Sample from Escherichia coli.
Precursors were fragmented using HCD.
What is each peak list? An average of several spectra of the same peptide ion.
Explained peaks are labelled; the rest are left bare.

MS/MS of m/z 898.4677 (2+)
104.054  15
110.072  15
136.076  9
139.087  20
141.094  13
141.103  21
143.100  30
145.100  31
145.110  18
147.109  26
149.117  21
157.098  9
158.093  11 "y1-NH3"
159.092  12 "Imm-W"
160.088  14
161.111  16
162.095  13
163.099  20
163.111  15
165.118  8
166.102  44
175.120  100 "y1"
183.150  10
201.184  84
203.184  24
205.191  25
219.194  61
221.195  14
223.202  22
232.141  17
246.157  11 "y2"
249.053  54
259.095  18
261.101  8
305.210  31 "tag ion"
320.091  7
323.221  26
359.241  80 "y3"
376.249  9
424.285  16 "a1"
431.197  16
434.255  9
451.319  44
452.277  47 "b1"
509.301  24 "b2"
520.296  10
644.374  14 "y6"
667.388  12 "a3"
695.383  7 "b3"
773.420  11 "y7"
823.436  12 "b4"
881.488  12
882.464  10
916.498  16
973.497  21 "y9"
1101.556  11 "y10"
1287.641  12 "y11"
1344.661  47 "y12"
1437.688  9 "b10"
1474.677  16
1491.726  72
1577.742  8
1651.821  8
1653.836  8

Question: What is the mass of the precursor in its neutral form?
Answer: Subtract 1.00728 from the m/z and multiply the result by 2: 1794.921 Da.

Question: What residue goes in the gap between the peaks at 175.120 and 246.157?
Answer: The two peaks differ by 71.037; this matches alanine (A), residue mass 71.037.

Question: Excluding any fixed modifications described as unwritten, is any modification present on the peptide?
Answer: Yes. Modification entry: an iTRAQ 8-plex tag on the N-terminus.

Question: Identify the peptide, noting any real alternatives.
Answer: (itraq8)-FGWQAEEAVDIAR
Confidence: 99%

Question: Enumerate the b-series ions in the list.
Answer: b1, b2, b3, b4 and b10.

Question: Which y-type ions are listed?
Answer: y1, y2, y3, y6, y7, y9, y10, y11 and y12.

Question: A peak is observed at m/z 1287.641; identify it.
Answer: You are looking at y11 at m/z 1287.641, which corresponds to the last 11 residues (WQAEEAVDIAR), charge 1+.